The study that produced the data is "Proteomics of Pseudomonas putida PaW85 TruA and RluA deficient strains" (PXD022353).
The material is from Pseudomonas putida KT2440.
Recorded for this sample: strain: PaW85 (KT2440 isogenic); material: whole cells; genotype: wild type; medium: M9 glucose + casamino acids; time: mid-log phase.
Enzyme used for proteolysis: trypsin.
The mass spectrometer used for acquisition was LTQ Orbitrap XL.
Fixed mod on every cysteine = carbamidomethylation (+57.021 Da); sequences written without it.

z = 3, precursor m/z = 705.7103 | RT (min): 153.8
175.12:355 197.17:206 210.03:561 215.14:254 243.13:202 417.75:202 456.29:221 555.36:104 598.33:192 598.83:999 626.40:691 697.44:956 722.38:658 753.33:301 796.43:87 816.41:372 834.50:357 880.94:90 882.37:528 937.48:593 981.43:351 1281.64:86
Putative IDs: {"KILEETYGEFAHAAVAPLR": "99%"}
Modified residues: none; Formula: C97H151N25O28; Monoisotopic mass: 2114.1160 Da; Explained intensity: 54%; Protein's organism: Pseudomonas putida; Residues whose order the peaks leave open: K1-I2, E5-A11, A16-L18
What each peak is:
175.12 355 y1
197.17 206 ?
210.03 561 ?
215.14 254 int(LE-CO)
243.13 202 int(LE)
417.75 202 y8(2+)
456.29 221 y4
555.36 104 y5
598.33 192 ?
598.83 999 ?
626.40 691 y6
697.44 956 y7
722.38 658 ?
753.33 301 ?
796.43 87 ?
816.41 372 y15(2+)
834.50 357 y8
880.94 90 y16(2+)
882.37 528 ?
937.48 593 y17(2+)
981.43 351 ?
1281.64 86 b11